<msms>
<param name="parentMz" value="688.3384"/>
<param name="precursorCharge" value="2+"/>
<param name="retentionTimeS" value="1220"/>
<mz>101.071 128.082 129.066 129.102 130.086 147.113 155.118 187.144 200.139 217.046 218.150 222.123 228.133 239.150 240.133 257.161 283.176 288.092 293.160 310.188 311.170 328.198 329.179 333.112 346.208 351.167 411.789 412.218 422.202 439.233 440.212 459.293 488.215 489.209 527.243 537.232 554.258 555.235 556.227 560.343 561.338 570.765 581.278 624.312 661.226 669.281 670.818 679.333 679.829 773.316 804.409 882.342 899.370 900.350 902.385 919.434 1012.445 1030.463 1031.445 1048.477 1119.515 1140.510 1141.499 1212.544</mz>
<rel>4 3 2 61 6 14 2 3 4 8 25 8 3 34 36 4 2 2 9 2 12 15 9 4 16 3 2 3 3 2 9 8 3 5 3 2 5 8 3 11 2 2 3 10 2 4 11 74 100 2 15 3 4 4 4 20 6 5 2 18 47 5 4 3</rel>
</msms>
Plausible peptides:
1) QKAEDDETLQAK, probability 0.99
Mods: none
Calculated monoisotopic mass: 1374.6627 Da
Bond coverage: 10 of 11
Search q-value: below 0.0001
Observed mass: 1374.662 Da
Peak identities:
147.113: y1+ +K
218.150: y2+ +A
346.208: y3+ +Q
459.293: y4+ +L
560.343: y5+ +T
804.409: y7+ +DE
919.434: y8+ +D
1048.477: y9+ +E
1119.515: y10+ +A
624.312: y11++ +K
257.161: b2+ +QK
328.198: b3+ +A
1030.463: b9+
129.102: y1-H2O+
130.086: y1-NH3+
200.139: y2-H2O+
329.179: y3-NH3+
1031.445: y9-NH3+
239.150: b2-H2O+
240.133: b2-NH3+
310.188: b3-H2O+
311.170: b3-NH3+
439.233: b4-H2O+
440.212: b4-NH3+
554.258: b5-H2O+
555.235: b5-NH3+
669.281: b6-H2O+
899.370: b8-H2O+
900.350: b8-NH3+
1140.510: b10-H2O+
1141.499: b10-NH3+
570.765: b10-H2O++
1212.544: b11-NH3+
101.071: a1+
679.333: prec-H2O++
679.829: prec-NH3++

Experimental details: The analysed material came from Mus musculus. Proteins were proteolysed with trypsin. Setup: Q Exactive HF-X, HCD.